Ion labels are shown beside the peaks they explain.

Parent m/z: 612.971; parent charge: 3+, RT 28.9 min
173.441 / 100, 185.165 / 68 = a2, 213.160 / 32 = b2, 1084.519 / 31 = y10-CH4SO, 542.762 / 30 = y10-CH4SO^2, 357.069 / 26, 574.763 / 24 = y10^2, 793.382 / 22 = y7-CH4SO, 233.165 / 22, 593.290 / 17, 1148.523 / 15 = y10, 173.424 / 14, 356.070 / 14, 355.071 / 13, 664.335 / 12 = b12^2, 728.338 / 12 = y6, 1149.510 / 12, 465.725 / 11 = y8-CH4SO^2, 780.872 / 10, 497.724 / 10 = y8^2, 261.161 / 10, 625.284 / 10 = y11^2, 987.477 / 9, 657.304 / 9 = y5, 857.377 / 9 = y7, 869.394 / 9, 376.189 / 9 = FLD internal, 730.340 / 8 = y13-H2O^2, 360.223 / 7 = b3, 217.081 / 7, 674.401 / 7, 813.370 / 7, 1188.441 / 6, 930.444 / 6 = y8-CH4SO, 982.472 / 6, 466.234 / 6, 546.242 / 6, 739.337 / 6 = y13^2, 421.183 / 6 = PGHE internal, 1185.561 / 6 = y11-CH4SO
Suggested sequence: IVFLDTPGHEAFTSM(+15.99)R
Estimated confidence: 0.99
Formula: C82H125N21O25S | Calculated mass: 1835.8876 Da | Cleavages seen: 9 of 15 | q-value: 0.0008 | From protein: Translation initiation factor IF-2 (infB, Q18BH4) | Organism: Clostridioides difficile

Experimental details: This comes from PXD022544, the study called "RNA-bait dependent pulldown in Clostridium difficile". Sample organism: Clostridioides difficile 630. Recorded for this sample: strain: 630; material: cell lysate; extract: RNA-bait pull-down eluate (streptavidin beads). enzyme=trypsin. Acquisition details: instrument Orbitrap Fusion, fragmentation HCD.